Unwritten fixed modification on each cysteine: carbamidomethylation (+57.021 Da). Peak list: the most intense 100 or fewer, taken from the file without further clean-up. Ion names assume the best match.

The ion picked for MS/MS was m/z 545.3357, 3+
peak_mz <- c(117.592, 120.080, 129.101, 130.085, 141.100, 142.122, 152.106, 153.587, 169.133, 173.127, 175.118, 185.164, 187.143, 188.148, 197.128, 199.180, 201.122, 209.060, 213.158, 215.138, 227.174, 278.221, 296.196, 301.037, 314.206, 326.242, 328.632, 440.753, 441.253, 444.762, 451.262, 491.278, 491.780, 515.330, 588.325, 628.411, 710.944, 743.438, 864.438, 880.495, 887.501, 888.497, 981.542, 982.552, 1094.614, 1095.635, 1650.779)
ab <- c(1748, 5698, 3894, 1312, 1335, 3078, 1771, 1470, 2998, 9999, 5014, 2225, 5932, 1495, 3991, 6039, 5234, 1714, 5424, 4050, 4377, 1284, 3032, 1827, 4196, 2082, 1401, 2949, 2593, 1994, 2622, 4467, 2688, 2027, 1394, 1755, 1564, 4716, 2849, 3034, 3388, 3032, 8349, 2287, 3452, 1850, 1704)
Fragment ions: y1 +R (175.118) | y4 +NLI (515.330) | y5 +I (628.411) | y6 +D (743.438) | y7 +H (880.495) | y7²⁺ (440.753) | y8 +T (981.542) | y8²⁺ (491.278) | b2 +LT (215.138) | b3 +V (314.206) | b2-H2O (197.128) | b3-H2O (296.196) | a2 (187.143) | internal TV-CO (173.127) | internal VL-CO (185.164) | internal LL-CO (199.180) | internal TV (201.122) | internal VL (213.158) | internal LL (227.174) | internal VLL (326.242) | a2 M+1 (188.148) | y7²⁺ M+1 (441.253) | y8²⁺ M+1 (491.780) | y8 M+1 (982.552)
Assignment: LTVLLITHDINLIR (prob. 0.99)
Modifications: none
Precursor error: -4.5 ppm
Bond coverage: 8 of 13
Species: Nitrospira moscoviensis

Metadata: This one is from Nitrospira moscoviensis. The sample: run type: fraction series; strain: M-1; genome: NZ_CP011801.1; material: cells; medium: NOB mineral salts medium with nitrite; setting: membrane bioreactor, steady state; extract: soluble protein fraction, high pH reversed-phase fractionated; fraction: high pH fraction 8. Cleaved with trypsin. MS instrument: Q Exactive.